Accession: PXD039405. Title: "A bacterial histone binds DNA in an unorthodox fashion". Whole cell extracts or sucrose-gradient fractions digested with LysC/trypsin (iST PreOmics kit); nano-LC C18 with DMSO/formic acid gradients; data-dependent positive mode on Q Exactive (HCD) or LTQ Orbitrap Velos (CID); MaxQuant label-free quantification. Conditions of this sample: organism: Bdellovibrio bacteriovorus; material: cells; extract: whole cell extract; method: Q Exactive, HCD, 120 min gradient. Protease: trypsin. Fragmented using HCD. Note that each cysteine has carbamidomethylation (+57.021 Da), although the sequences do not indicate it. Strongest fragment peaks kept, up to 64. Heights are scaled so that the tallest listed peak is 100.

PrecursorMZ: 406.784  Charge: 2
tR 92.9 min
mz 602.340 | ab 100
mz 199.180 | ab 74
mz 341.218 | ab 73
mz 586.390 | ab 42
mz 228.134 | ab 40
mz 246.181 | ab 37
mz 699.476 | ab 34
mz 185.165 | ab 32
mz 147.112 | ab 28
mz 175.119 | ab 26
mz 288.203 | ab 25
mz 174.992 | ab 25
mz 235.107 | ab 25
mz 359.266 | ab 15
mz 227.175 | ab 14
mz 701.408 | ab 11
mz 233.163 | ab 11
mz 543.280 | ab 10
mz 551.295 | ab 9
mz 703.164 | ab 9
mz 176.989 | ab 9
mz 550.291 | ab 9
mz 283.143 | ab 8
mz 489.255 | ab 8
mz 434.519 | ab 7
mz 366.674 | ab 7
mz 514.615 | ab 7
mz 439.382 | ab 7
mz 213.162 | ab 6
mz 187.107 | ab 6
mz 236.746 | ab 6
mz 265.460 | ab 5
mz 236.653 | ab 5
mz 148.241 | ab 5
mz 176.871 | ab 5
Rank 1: ILNLIVK
Confidence: 0.99
Mods: none
Formula: C39H73N9O9
Monoisotopic mass: 811.5531 Da
Bonds covered: 6 of 6
From protein: Leucine--tRNA ligase (leuS, Q6MQU3)
Taxon: Bdellovibrio bacteriovorus
Order taken from the database: none
Annotation: 147.112 y1 | 246.181 y2 | 359.266 y3 | 586.390 y5 | 699.476 y6 | 227.175 b2 | 341.218 b3 | 199.180 a2 | 228.134 internal LN